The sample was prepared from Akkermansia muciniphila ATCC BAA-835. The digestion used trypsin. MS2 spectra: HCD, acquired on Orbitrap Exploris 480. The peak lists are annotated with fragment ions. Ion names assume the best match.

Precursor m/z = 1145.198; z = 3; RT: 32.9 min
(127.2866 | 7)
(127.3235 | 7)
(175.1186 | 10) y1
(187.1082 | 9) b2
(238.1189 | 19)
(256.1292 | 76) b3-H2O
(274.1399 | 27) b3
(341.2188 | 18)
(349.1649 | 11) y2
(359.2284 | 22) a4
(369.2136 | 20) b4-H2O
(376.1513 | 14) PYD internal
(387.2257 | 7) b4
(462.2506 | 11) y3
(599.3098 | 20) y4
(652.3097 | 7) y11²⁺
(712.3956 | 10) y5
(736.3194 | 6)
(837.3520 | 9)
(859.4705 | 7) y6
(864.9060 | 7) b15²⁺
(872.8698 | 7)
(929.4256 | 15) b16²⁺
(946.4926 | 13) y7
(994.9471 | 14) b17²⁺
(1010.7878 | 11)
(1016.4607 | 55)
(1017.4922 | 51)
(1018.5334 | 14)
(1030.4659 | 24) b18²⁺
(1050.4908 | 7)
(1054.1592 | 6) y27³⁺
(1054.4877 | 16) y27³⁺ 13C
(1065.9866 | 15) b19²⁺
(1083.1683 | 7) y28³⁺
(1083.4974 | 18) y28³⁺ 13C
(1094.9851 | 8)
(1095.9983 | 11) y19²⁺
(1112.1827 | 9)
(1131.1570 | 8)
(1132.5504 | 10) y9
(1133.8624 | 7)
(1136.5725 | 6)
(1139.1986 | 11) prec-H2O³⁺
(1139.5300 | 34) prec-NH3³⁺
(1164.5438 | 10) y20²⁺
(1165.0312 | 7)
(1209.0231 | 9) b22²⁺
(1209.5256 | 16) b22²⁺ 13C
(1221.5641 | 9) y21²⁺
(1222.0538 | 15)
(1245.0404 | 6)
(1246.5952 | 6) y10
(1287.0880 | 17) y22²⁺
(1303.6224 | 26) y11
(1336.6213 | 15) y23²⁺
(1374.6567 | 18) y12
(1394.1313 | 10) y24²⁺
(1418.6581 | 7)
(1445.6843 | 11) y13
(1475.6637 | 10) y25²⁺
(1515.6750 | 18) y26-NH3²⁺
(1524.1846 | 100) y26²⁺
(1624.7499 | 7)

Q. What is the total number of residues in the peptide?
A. It contains 30 residues.

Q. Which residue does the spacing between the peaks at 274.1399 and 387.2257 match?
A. The spacing comes out at 113.0858. That corresponds to leucine or isoleucine (L/I), residue mass 113.0841.

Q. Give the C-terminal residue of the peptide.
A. Arginine, i.e. R.

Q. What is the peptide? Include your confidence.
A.
  VSSLPYDVMNHREAEEMAAGNDASFLHIC[Propionamide]R - 90%